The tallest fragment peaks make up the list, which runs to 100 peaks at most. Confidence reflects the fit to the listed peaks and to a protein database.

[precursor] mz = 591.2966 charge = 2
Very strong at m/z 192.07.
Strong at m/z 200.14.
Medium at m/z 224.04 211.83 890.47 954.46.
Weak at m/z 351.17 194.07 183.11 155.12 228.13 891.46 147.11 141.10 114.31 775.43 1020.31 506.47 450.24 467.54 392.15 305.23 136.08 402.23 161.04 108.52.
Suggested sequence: NIDFEIVGM[Oxidation]K, probability 0.90
Modified residues: oxidation on M9
Theoretical neutral mass: 1180.5798 Da
Mass error: -1.0 ppm
Explained intensity: 26%
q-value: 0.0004
Protein: Ribonuclease R (rnr, O32231)
Location: 702-711
Protein's organism: Bacillus subtilis
Measured neutral mass: 1180.579 Da
Order taken from the database: N1-I2, D3-I6, G8-M9
Fragment assignments: y1 at 147.11, a2 at 200.14, b2 at 228.13, y3 at 351.17, int DFE at 392.15, y4 at 450.24, y7-CH4SO at 775.43, y8 at 954.46

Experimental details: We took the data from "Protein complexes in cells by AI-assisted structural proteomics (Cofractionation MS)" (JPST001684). The material is from Bacillus subtilis subsp. subtilis str. 168. Sample conditions: strain: 168. The protease used was trypsin. The instrument used was Q Exactive.